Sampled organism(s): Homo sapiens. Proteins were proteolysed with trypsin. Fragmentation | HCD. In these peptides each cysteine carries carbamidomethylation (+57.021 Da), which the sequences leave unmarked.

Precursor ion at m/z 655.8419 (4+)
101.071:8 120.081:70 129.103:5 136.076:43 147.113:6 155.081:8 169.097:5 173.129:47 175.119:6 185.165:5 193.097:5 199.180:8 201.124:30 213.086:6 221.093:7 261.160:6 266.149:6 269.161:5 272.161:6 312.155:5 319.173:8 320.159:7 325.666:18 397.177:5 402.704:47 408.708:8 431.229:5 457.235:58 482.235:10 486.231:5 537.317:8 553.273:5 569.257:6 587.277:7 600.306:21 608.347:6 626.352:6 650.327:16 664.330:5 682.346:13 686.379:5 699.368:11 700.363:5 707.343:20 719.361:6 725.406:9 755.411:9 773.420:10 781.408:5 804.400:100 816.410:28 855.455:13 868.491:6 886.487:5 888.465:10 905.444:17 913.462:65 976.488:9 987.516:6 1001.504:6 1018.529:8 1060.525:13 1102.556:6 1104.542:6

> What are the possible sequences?
VDGNSLIVGYVIGTQQATPGPAYSGR 99%

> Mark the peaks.
101.071,imm(Q)
136.076,imm(Y)
175.119,y1
272.161,internal IGT
319.173,y3
320.159,internal VGY
325.666,y6^2
402.704,y8^2
482.235,y4
486.231,internal PGPAY
553.273,y5
569.257,b6-17
650.327,y6
682.346,b7-17
699.368,b7
707.343,y7
781.408,b8-17
804.400,y8
855.455,b9
905.444,y9
976.488,y10
1018.529,b10
1104.542,y11

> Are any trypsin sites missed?
Zero missed sites.